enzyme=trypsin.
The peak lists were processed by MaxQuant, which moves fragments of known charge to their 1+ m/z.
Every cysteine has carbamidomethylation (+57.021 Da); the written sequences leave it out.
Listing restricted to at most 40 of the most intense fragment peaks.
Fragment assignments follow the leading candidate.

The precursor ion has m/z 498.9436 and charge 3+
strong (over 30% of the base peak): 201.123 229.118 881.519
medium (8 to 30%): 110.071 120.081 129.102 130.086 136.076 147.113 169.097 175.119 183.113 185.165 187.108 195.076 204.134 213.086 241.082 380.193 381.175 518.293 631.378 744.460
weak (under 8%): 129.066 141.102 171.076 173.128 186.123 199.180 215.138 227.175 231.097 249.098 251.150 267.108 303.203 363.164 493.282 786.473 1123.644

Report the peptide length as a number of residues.
13 amino acid residues.

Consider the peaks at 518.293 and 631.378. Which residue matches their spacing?
Delta = 113.085; match: leucine or isoleucine (L/I) (residue mass 113.084).

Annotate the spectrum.
y8 = 881.519, y2 = 204.134, y1-H2O = 129.102, immonium H = 110.071, y1 = 147.113, y6 = 631.378, y7 = 744.460, y1-NH3 = 130.086, internal-LEH = 380.193, y5 = 518.293, y2-NH3 = 187.108, b2-H2O = 241.082, y10 = 1123.644, a2 = 231.097, y2-H2O = 186.123, y3 = 303.203

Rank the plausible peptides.
EEILEHLINTVGK
Conf.: 99%

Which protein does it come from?
Small ribosomal subunit protein mS25 (LOC118270711, A0A2H1WBS1, Spodoptera frugiperda), residues 97 to 109; number of other genes with the same peptide: 1.

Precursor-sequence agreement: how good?
Taking 498.9436 as the calculated m/z, the error equals 0.0 ppm.